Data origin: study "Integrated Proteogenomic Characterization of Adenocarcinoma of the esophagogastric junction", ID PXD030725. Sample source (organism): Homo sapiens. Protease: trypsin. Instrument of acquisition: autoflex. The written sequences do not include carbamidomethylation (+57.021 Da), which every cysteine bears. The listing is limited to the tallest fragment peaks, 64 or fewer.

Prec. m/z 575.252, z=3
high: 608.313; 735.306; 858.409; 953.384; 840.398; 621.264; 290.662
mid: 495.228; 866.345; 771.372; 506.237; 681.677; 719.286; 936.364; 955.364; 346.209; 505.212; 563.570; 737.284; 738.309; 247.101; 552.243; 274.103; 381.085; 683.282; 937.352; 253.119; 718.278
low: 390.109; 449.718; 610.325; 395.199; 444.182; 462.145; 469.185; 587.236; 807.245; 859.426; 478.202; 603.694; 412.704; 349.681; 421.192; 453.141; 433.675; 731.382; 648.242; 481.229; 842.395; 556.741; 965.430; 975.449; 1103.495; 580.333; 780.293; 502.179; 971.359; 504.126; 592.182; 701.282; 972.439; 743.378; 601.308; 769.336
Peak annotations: 346.209 y3 +AQK; 506.237 y4 +C; 621.264 y5 +D; 735.306 y6 +N; 866.345 y7 +M; 433.675 y7^2; 953.384 y8 +S; 495.228 b5; 608.313 b6 +L; 771.372 b7 +Y; 858.409 b8 +S; 1103.495 b10 +MN; 552.243 b10^2; 718.278 y6-17; 936.364 y8-17; 478.202 b5-17; 840.398 b8-18; 421.192 b8-17^2; 743.378 a7
Top hit: AATHNLYSMNDCAQK (99%)
Mods: only the fixed ones; Bond coverage: 8 of 14; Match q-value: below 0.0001; Protein: N-terminal kinase-like protein (SCYL1, Q96KG9); Measured neutral mass: 1722.734 Da; Order not fixed by the main ion series: A1-N5, A13-K15